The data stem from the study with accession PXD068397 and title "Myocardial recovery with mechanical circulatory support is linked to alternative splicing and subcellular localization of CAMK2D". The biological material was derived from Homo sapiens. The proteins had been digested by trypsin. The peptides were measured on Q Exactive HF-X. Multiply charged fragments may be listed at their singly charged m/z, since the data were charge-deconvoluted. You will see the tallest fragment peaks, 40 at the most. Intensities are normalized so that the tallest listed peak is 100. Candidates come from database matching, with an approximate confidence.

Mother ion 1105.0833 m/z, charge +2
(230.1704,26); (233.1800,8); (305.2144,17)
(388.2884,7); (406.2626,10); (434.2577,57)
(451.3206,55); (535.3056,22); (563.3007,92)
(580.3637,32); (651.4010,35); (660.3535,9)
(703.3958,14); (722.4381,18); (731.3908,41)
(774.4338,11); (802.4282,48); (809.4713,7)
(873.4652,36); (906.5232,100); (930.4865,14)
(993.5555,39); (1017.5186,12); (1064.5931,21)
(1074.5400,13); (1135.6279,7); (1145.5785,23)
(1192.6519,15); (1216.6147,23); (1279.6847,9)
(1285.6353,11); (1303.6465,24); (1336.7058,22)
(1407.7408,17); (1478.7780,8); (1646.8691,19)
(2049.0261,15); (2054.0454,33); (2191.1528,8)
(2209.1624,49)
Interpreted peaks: 305.21 tag ion, 406.26 a1, 434.26 b1, 451.32 y1, 535.31 a2, 563.30 b2, 580.36 y2, 651.40 y3, 660.35 b3, 703.40 a4, 722.44 y4, 731.39 b4, 774.43 a5, 802.43 b5, 809.47 y5, 873.47 b6, 906.52 y6, 930.49 b7, 993.56 y7, 1017.52 b8, 1064.59 y8, 1074.54 b9, 1135.63 y9, 1145.58 b10, 1192.65 y10, 1216.61 b11, 1279.68 y11, 1285.64 b12-H2O, 1303.65 b12, 1336.71 y12, 1407.74 y13, 1478.78 y14, 1646.87 y16, 2209.16 precursor
Best hit: [TMTpro]-EEPAAAGSGAASPSAAEK[TMTpro]
ID confidence: 99%
Could also be: n/a
Mods: a TMTpro tag on the N-terminus and a TMTpro tag on K18 | Formula: C81[13C]14H155N21[15N]4O34 | Monoisotopic mass: 2208.1519 Da | Precursor error: +0.1 ppm | Protein: Myristoylated alanine-rich C-kinase substrate (MARCKS, P29966) | Residues: 70-87 | Taxon: Homo sapiens | Measured neutral mass: 2208.152 Da